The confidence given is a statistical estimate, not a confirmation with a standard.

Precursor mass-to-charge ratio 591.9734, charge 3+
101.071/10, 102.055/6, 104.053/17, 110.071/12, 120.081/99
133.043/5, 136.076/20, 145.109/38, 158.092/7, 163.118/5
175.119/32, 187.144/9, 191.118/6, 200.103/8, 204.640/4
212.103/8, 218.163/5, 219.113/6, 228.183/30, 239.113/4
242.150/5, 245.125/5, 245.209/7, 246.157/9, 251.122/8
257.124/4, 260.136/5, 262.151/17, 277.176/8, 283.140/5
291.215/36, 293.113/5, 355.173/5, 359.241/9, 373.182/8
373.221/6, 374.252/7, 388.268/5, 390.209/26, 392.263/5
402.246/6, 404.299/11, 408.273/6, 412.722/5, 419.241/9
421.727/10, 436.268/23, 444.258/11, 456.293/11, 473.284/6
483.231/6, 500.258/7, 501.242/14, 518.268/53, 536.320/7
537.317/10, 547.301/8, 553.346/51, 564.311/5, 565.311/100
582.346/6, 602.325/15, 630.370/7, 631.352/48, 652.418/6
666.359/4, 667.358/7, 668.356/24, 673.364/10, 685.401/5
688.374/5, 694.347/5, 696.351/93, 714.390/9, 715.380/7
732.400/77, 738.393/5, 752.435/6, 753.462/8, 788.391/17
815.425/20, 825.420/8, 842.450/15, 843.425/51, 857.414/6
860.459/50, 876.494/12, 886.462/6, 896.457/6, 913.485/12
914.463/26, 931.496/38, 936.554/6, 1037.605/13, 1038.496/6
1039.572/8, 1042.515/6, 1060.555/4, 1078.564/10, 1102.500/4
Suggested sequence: K(itraq4)YEMFAQTLQQSR
Confidence: very strong, 98%
Molecular formula: C75[13C]3H124N21[15N]O23S
Error: -1.0 ppm
Matched intensity: 69%
Bond coverage: 11 of 12
Organism: Mus musculus
Measured neutral mass: 1772.898 Da
Marked peaks:
101.071: imm Q
102.055: imm E
104.053: imm M
120.081: imm F
136.076: imm Y
145.109: cleaved tag
158.092: y1-NH3
175.119: y1
191.118: FA-CO internal
200.103: AQ internal
219.113: FA internal
242.150: LQ internal
245.125: y2-NH3
245.209: a1
251.122: y4-NH3 2+
257.124: QQ internal
262.151: y2
293.113: YE internal
373.182: y3-NH3
390.209: y3
408.273: a2
419.241: b2-NH3
421.727: y7-H2O 2+
436.268: b2
500.258: y4-H2O
501.242: y4-NH3
518.268: y4
537.317: a3
547.301: b3-H2O
565.311: b3
631.352: y5
668.356: a4
696.351: b4
714.390: y6-H2O
715.380: y6-NH3
732.400: y6
815.425: a5
842.450: y7-H2O
843.425: b5
860.459: y7
886.462: a6
913.485: y8-H2O
914.463: b6
931.496: y8
1042.515: b7
1060.555: y9-H2O
1078.564: y9

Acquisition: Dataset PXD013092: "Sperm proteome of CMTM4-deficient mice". Origin (species): Mus musculus. Sample conditions: material: sperm; itraq mix: Cmtm4 knockout and wild type. Cleaved with trypsin. What were the spectra measured on? Q Exactive.